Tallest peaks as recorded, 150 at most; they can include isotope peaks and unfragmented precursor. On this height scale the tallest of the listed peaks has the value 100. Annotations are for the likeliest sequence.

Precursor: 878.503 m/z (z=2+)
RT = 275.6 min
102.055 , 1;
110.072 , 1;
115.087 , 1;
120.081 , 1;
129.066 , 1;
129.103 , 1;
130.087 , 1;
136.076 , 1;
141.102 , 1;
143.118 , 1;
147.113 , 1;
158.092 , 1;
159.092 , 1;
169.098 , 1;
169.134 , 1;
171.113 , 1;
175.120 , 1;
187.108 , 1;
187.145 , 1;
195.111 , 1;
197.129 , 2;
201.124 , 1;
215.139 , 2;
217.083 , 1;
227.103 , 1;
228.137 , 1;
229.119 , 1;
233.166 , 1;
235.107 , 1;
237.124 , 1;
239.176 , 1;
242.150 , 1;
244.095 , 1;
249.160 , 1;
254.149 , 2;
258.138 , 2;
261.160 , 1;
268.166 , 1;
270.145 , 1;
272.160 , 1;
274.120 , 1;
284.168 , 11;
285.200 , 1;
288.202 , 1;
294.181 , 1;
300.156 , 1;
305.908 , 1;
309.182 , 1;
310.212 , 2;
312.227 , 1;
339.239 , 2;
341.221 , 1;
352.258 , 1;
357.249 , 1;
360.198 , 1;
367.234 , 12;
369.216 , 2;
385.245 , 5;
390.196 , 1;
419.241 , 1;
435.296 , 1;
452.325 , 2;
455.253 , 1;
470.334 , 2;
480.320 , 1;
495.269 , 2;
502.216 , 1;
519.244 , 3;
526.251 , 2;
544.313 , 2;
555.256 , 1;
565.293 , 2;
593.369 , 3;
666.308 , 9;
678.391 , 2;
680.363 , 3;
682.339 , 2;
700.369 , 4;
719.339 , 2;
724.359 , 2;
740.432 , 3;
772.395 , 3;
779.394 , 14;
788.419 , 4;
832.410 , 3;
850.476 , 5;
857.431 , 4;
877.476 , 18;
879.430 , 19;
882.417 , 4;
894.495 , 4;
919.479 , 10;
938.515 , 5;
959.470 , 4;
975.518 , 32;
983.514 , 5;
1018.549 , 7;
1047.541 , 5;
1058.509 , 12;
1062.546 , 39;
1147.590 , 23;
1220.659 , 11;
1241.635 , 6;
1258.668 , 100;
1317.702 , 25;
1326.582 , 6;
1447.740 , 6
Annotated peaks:
| m/z | ion |
|---|---|
| 147.11 | y1 +K |
| 519.24 | y4 +QDE |
| 666.31 | y5 +F |
| 779.39 | y6 +L |
| 975.52 | y8 +PV |
| 1062.55 | y9 +S |
| 1258.67 | y11 +PV |
| 171.11 | b2 +GL |
| 385.25 | b4 +LT |
| 129.10 | y1-H2O |
| 130.09 | y1-NH3 |
| 502.22 | y4-NH3 |
| 1241.64 | y11-NH3 |
| 367.23 | b4-H2O |
| 480.32 | b5-H2O |
| 143.12 | a2 |
| 357.25 | a4 |
| 169.10 | internal VS-H2O |
| 169.13 | internal PV-CO |
| 187.11 | internal VS |
| 197.13 | internal PV |
| 233.17 | internal LF-CO |
| 244.10 | internal QD |
| 261.16 | internal LF |
| 310.21 | internal LPV |
| 593.37 | internal PVSPVL |
| 700.37 | internal PVLFQD |
| 102.06 | E immonium |
| 120.08 | F immonium |
Best match: GLLTLPVSPVLFQDEK (confidence 99%)
Chemical formula: C82H134N18O24
Matched intensity: 49%
Cleavages seen: 9 of 15
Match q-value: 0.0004
Protein match: Vacuolar sorting protein 9 (Vps9) domain-containing protein (BN1205_025370, B6KJB2)
Likely also present: TLPEGIEVMQLWSVR [z=2] - y1 175.12, b2 215.14, y7 919.48, y8 1018.55, y9 1147.59, y11 1317.70

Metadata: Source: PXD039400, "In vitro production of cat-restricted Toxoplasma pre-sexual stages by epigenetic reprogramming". Species in the dataset: Homo sapiens and Toxoplasma gondii RH. The sample: strain: RH AP2XII-1 mAID / AP2XI-2 mAID; material: infected human foreskin fibroblast cells; genotype: AP2XII-1 and AP2XI-2 conditional double knockdown (auxin-inducible degron); treatment: indole-3-acetic acid (AP2 depletion); time: 48 h; medium: DMEM with 10% fetal bovine serum. Proteins were digested with trypsin. Instrument of acquisition: Q Exactive HF.